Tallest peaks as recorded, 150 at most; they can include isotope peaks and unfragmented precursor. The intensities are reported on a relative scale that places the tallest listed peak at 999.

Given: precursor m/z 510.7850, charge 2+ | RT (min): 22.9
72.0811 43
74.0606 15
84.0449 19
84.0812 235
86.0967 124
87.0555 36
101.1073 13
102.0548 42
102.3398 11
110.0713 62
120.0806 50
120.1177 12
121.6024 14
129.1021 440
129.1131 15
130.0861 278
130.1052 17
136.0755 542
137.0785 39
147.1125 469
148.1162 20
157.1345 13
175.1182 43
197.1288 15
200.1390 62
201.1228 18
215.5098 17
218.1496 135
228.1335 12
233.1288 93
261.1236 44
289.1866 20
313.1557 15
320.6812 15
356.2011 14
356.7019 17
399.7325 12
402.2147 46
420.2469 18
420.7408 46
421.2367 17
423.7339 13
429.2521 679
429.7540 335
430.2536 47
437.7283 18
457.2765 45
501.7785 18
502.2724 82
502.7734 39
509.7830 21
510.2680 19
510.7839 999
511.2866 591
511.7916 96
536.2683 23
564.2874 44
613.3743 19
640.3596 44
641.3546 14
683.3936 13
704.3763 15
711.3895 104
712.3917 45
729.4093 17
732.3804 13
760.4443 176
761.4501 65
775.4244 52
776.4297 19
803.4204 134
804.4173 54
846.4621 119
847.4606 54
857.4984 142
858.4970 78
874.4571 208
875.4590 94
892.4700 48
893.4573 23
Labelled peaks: y1 +K (147.1125), y2 +A (218.1496), y3 +A (289.1866), y5 +PA (457.2765), y6 +R (613.3743), y7 +F (760.4443), y8 +P (857.4984), y8^2 (429.2521), b2 +YP (261.1236), b4 +FR (564.2874), b6 +PA (732.3804), b7 +A (803.4204), b7^2 (402.2147), b8 +A (874.4571), b8^2 (437.7283), y1-H2O (129.1021), y1-NH3 (130.0861), y2-H2O (200.1390), y2-NH3 (201.1228), y8-NH3^2 (420.7408), a2 (233.1288), a7 (775.4244), a8 (846.4621), prec-H2O^2 (501.7785), prec-NH3^2 (502.2724), prec^2 (510.7839), internal PFRPAA (640.3596), immonium K-NH3 (84.0812), immonium K (101.1073), immonium F (120.0806), immonium R (129.1131), immonium Y (136.0755), y1-H2O 13C (130.1052), immonium Y 13C (137.0785), y1 13C (148.1162), y8^2 13C (429.7540), y8^2 13C2 (430.2536), prec-NH3^2 13C (502.7734), prec^2 13C (511.2866), prec^2 13C2 (511.7916), y7 13C (761.4501), a7 13C (776.4297), b7 13C (804.4173), a8 13C (847.4606), y8 13C (858.4970), b8 13C (875.4590)
Rank 1: YPFRPAAAK (confidence 99%)
Mods: none; Formula: C49H73N13O11; Precursor error: +0.2 ppm; Bonds covered: 7 of 8; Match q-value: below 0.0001; From protein: Apolipophorins (100120378, A0A7M7G5E8); Protein positions: 3201-3209; Protein's organism: Nasonia vitripennis

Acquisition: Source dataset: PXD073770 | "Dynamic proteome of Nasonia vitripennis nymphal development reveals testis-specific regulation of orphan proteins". Origin (species): Nasonia vitripennis. The sample was digested using trypsin. Data were collected on Q Exactive HF.